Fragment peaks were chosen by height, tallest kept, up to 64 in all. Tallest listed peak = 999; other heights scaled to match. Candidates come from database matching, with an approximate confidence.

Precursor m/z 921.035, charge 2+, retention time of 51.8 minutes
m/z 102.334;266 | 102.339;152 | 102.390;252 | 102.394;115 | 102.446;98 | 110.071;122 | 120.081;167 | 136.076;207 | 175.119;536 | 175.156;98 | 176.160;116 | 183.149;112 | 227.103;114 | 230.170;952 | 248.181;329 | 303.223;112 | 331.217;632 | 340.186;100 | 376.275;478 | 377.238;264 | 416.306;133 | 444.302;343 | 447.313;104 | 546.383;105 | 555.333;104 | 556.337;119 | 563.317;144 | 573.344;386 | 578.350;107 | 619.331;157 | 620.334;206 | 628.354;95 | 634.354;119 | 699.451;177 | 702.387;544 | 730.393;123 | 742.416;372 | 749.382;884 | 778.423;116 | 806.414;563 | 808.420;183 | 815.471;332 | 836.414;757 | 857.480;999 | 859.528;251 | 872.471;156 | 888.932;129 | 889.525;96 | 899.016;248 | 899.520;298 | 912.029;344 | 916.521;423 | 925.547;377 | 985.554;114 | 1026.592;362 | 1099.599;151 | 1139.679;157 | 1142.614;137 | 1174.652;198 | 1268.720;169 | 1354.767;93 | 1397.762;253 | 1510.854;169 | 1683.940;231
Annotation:
y1 175.119
y6 699.451
y8 925.547
y9 1026.592
y10 1139.679
y11 1268.720
y12 1397.762
y13 1510.854
b1 331.217
b2 444.302
b3 573.344
b4 702.387
b5 815.471
b6 916.521
b8 1142.614
b10 1354.767
b3-18 555.333
a1 303.223
a2 416.306
parent-18^2 912.029
int. PEL 340.186
tag ion 230.170
Best hit: [+229.1629]-TIEEITPELVQLAR - almost certain, 99%
Calculated monoisotopic mass: 1840.0509 Da | Matched intensity: 41% | Protein match: Peptide deformylase (def, A0ABX6NK44) | Protein positions: 19-32 | Protein's organism: Oceanidesulfovibrio marinus | Cleavage: one end was not made by the enzyme

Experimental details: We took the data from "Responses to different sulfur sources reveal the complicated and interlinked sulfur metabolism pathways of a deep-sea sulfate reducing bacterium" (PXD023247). The analysed material came from Oceanidesulfovibrio marinus. Recorded for this sample: run type: fraction series; strain: CS1; material: cells. Proteolysis: trypsin. The fragmentation method was HCD, and the measurements were made on Q Exactive Plus.